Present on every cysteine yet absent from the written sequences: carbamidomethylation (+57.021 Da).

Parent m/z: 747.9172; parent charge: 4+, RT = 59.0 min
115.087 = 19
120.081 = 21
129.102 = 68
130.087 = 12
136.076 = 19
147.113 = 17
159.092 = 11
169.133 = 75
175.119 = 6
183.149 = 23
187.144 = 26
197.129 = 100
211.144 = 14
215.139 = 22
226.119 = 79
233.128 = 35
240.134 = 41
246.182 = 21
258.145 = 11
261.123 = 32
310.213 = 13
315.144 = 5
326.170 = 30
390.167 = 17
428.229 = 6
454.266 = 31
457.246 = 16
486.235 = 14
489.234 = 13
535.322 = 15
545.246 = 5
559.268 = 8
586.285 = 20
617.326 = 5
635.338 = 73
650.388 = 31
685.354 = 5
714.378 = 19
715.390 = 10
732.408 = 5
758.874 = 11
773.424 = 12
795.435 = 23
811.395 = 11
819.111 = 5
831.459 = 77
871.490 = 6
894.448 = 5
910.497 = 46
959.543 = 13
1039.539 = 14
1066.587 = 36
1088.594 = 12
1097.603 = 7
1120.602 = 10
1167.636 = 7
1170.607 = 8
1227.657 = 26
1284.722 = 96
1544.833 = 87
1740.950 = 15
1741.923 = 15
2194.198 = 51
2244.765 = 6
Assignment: VPIPQPYPVEKPVPYPVEKPVPYEVK
Assignment confidence: near certain, 99%
Lower-ranked matches: nothing close
Modifications: none | Calculated mass: 2987.6412 Da | Explained intensity: 81% | Species: Apis mellifera | Order not fixed by the main ion series: V1-P2, P4-Q5, P6-Y7, P8-E10, P12-V13, P14-Y15, P16-V17, P20-V21, P22-E24
Peak labels:
m/z 129.102: y1-H2O
m/z 130.087: y1-NH3
m/z 136.076: imm. Y
m/z 147.113: y1
m/z 169.133: a2
m/z 183.149: PI-CO internal
m/z 197.129: b2
m/z 211.144: PI internal
m/z 226.119: PQ internal
m/z 233.128: PY-CO internal
m/z 240.134: EK-H2O internal
m/z 246.182: y2
m/z 258.145: EK internal
m/z 261.123: PY internal
m/z 310.213: b3
m/z 326.170: PVE internal
m/z 390.167: PYE internal
m/z 454.266: PVEK internal
m/z 457.246: PYPV internal
m/z 486.235: PQPY internal
m/z 489.234: YPVE internal
m/z 535.322: b5
m/z 586.285: PYPVE internal
m/z 617.326: y5-H2O
m/z 635.338: y5
m/z 650.388: PVEKPV internal
m/z 685.354: PVPYEV internal
m/z 714.378: PYPVEK internal
m/z 715.390: y12-H2O^2+
m/z 795.435: b7
m/z 831.459: y7
m/z 959.543: y8
m/z 1088.594: y9
m/z 1097.603: y19^2+
m/z 1120.602: b10
m/z 1170.607: y20-NH3^2+
m/z 1227.657: y21^2+
m/z 1284.722: y11
m/z 1544.833: y13
m/z 1740.950: y15
m/z 2194.198: y19

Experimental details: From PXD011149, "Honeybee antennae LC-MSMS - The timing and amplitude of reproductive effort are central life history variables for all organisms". The sample comes from Apis mellifera. Protease: trypsin. Acquired on Q Exactive.